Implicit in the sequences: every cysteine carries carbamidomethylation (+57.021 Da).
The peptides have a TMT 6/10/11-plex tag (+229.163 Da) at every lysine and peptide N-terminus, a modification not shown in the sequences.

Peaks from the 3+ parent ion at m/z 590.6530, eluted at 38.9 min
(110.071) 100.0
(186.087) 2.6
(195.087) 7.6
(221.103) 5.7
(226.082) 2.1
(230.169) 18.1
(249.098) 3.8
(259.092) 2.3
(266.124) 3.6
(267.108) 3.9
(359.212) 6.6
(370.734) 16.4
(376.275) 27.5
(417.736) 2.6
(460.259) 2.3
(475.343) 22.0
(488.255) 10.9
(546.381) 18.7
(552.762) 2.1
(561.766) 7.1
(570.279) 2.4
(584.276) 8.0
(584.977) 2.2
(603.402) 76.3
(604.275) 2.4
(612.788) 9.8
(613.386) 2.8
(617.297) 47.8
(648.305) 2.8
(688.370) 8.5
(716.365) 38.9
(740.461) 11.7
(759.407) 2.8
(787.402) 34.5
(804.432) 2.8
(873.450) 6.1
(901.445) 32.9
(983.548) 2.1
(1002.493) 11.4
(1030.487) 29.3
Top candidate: EEEVANEHGAVK, high, 99%
Formula: C70[13C]8H126N18[15N]2O26
Calculated mass: 1768.9361 Da
Precursor mass error: +0.6 ppm
Share of listed intensity explained: 95%
Cleavages seen: 11 of 11
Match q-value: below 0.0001
Species: Drosophila melanogaster
Neutral mass: 1768.937 Da
Marked peaks:
mz,ion
110.071,H immonium
603.402,y4
617.297,b3
716.365,b4
787.402,b5
901.445,b6
1030.487,b7
376.275,y1
475.343,y2
546.381,y3
230.169,intact tag
370.734,y5^2+
740.461,y5
1002.493,a7
488.255,b2
612.788,b9^2+
688.370,a4
584.276,b8^2+
195.087,int HG
359.212,b1
873.450,a6
267.108,int EH
249.098,int EH-H2O
266.124,int HGA
759.407,a5
648.305,b10^2+
186.087,int AN
604.275,b9-NH3^2+
259.092,int EE
460.259,a2
584.977,precursor-NH3^3+
983.548,y7

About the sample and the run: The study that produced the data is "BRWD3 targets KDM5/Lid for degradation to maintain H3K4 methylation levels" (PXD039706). Sample organism: Drosophila melanogaster. Recorded for this sample: material: embryos; time: 18-24 h after egg laying; extract: anti-HA immunoprecipitation; mixed conditions: BRWD3-HA IP and Oregon-R control IP, 3 replicates each. The sample was digested using trypsin. Spectra from Orbitrap Fusion, fragmentation method HCD.